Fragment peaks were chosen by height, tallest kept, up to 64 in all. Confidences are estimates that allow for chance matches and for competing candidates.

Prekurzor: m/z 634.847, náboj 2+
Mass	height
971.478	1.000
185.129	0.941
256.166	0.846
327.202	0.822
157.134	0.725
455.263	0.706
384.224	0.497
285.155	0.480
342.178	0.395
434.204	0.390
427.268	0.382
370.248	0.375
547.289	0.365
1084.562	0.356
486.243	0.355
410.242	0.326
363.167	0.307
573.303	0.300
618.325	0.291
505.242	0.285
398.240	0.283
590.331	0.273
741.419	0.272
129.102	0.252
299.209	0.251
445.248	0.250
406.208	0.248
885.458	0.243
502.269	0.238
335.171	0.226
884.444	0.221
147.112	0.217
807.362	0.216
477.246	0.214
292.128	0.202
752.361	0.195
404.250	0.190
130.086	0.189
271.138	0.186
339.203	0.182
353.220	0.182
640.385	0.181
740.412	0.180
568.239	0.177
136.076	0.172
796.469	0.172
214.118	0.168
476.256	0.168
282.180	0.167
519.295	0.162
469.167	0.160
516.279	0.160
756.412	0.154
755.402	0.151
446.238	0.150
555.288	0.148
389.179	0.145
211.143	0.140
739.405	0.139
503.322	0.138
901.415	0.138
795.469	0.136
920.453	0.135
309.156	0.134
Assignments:
y1 +K: 147.11
y4 +ASV: 404.25
y5 +V: 503.32
y6 +H: 640.39
y7 +D: 755.40
y8 +E: 884.44
y9 +S: 971.48
y9^2+: 486.24
y10 +I: 1084.56
b2 +LA: 185.13
y1-18: 129.10
y1-17: 130.09
a2: 157.13
internal SEDH: 469.17
Best hit: LAISEDHVASVK (prob. 99%)
Mods: none | Molecular formula: C55H93N15O19 | Calculated mass: 1267.6772 Da | Intensity explained: 28% | Cleavages seen: 8 of 11 | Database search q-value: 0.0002 | Protein match: Echinoderm microtubule-associated protein-like 4 (EML4, Q9HC35) | Position in protein: 52-63 | Organism: Homo sapiens | Neutral mass: 1267.679 Da

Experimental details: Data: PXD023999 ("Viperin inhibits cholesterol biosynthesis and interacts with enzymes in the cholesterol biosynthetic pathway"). The sample originates from Homo sapiens. The study asks how the antiviral protein viperin affects cholesterol biosynthesis and which proteins it binds. FLAG-tagged viperin or empty vector was expressed in HEK293T cells, and anti-FLAG immunoprecipitates were analysed by label-free proteomics in triplicate to define the viperin interactome. Conditions of this sample: strain: HEK293T; material: cells; genotype: 3x-FLAG-viperin overexpression; treatment: anti-FLAG pull-down; extract: anti-FLAG immunoprecipitation. Proteolysis: trypsin. The peptide ions were fragmented by HCD; the mass spectrometer was Orbitrap Fusion.